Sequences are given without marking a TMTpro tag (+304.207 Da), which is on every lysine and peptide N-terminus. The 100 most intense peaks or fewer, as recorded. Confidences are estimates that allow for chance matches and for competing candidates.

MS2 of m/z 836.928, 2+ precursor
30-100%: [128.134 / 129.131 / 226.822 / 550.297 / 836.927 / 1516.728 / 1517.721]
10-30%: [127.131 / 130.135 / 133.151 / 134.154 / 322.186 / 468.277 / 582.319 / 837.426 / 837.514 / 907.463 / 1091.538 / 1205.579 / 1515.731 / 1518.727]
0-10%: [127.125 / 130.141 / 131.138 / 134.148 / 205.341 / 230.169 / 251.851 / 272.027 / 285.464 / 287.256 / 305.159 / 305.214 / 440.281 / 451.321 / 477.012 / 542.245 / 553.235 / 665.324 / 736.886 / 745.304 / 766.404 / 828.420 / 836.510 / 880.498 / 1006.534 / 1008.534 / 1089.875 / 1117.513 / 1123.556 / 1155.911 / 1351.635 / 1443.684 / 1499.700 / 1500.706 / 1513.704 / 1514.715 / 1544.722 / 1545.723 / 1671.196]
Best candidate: YNPSIEDVEFR
Reliability: 0.99
PTMs: only the fixed ones | Calculated monoisotopic mass: 1671.8429 Da | Intensity explained: 56% | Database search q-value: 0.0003 | From protein: DUF4476 domain-containing protein (Bd0078, Q6MRK0) | Protein's organism: Bdellovibrio bacteriovorus | Measured neutral mass: 1671.841 Da
Peak labels:
- y2, 322.19
- y4, 550.30
- y5, 665.32
- y9, 1091.54
- y10, 1205.58
- b1, 468.28
- b2, 582.32
- b4, 766.40
- b6, 1008.53
- b7, 1123.56
- y2-NH3, 305.16
- a1, 440.28
- p-NH3 2+, 828.42
- p 2+, 836.93
- PSIED internal, 542.25
- tag ion, 305.21
- tag reporter, 127.13
- tag reporter, 127.13
- tag reporter, 128.13
- tag reporter, 129.13
- tag reporter, 130.14
- tag reporter, 130.14
- tag reporter, 131.14
- tag reporter, 133.15
- tag reporter, 134.15
- tag reporter, 134.15
- p 2+ M+1, 837.43

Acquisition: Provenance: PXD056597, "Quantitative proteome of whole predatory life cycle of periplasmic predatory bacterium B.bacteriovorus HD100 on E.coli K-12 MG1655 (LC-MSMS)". The sample was prepared from Bdellovibrio bacteriovorus HD100. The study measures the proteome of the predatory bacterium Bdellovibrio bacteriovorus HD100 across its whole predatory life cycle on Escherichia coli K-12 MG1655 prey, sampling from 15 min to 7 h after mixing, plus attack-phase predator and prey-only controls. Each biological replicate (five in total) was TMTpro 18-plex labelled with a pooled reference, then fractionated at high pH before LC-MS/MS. Conditions of this sample: strain: HD100 and K-12 MG1655; material: cell pellet; genotype: wild type; medium: Ca/HEPES buffer. Proteins were cut into peptides with trypsin. Which instrument? Orbitrap Fusion Lumos.